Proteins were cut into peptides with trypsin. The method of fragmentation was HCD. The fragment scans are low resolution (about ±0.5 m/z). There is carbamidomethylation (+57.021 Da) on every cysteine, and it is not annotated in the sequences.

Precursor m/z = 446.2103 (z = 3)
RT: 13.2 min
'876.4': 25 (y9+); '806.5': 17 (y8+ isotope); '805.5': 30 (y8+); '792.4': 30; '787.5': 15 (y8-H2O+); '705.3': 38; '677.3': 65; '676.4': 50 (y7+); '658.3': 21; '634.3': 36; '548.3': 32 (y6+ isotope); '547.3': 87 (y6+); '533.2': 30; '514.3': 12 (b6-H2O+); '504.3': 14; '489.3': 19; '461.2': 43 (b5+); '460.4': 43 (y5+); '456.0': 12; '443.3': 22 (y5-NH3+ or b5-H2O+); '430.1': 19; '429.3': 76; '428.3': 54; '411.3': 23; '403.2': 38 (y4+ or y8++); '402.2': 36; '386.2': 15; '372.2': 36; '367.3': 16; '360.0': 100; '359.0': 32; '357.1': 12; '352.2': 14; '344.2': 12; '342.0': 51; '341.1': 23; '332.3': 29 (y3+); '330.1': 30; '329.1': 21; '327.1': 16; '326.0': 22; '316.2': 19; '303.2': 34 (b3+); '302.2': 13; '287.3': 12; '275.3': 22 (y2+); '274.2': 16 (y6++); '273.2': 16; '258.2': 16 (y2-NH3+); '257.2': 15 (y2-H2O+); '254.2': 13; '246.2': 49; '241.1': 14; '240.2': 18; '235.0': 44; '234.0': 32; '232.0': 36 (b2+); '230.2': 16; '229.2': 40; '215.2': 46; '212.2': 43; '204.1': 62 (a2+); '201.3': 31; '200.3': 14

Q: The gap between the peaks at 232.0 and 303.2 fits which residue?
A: The gap is 71.2, which matches alanine (A), residue mass 71.0.

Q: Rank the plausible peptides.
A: CAASAAEESGAGKK 99%

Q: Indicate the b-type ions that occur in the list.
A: b2, b3 and b5.

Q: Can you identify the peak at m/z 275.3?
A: That's y2+ at m/z 275.3, in other words the last 2 residues (KK), charge 1+.

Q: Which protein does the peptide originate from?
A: SH2 domain-containing adapter protein B (SHB, Q15464), residues 224 to 237.